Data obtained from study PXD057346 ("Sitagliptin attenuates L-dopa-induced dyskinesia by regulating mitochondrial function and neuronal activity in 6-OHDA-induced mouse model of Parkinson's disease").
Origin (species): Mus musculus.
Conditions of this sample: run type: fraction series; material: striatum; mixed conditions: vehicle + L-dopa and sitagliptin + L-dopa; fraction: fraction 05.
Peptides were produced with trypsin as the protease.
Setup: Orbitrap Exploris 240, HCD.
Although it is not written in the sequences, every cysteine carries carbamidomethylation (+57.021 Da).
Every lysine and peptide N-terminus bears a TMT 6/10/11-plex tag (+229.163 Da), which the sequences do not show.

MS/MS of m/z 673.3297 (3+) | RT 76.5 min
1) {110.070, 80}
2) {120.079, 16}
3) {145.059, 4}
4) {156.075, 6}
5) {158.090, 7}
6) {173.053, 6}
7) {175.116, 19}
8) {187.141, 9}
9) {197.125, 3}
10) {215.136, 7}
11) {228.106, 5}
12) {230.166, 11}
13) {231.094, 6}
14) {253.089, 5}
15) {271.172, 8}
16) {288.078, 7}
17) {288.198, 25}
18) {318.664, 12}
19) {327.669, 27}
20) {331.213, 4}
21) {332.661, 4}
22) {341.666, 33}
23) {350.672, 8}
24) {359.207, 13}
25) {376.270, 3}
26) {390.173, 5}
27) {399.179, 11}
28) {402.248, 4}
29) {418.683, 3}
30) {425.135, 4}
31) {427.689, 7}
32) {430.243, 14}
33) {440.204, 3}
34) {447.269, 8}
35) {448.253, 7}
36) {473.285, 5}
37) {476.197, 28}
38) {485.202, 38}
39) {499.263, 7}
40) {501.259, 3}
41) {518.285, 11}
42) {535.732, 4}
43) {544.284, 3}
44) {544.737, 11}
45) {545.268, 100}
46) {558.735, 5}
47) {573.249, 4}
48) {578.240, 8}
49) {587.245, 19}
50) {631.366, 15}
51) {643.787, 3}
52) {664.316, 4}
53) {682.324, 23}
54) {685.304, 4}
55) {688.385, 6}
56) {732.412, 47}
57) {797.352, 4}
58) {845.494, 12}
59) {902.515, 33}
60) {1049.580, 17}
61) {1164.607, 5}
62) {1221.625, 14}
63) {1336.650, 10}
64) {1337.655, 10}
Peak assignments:
* 175.116 = y1+
* 288.198 = y2+
* 518.285 = y4+
* 631.366 = y5+
* 732.412 = y6+
* 845.494 = y7+
* 902.515 = y8+
* 1049.580 = y9+
* 1164.607 = y10+
* 1221.625 = y11+
* 1336.650 = y12+
* 359.207 = b1+
* 430.243 = b2+
* 545.268 = b3+
* 682.324 = b4+
* 341.666 = b4++
* 797.352 = b5+
* 399.179 = b5++
* 427.689 = b6++
* 485.202 = b7++
* 558.735 = b8++
* 587.245 = b9++
* 643.787 = b10++
* 158.090 = y1-NH3+
* 271.172 = y2-NH3+
* 501.259 = y4-NH3+
* 664.316 = b4-H2O+
* 332.661 = b4-H2O++
* 390.173 = b5-H2O++
* 418.683 = b6-H2O++
* 476.197 = b7-H2O++
* 578.240 = b9-H2O++
* 685.304 = b11-H2O++
* 331.213 = a1+
* 402.248 = a2+
* 145.059 = int(DG-CO)
* 173.053 = int(DG)
* 187.141 = int(IT-CO)
* 197.125 = int(IT-H2O)
* 215.136 = int(IT)
* 231.094 = int(TE)
* 253.089 = int(N[+0.9840]H)
* 288.078 = int(DGD)
* 425.135 = int(N[+0.9840]HDG)
* 110.070 = H immonium
* 120.079 = F immonium
* 230.166 = cleaved tag
* 1337.655 = y12+ isotope
Peptide candidates:
1) EAN[+0.9840]HDGDFGITLTELR | confident, 99%
Molecular formula: C84[13C]4H137N22[15N]O31 | Matched intensity: 86% | Bonds covered: 14 of 15 | Neutral mass: 2016.967 Da | Residues whose order the peaks leave open: T13-E14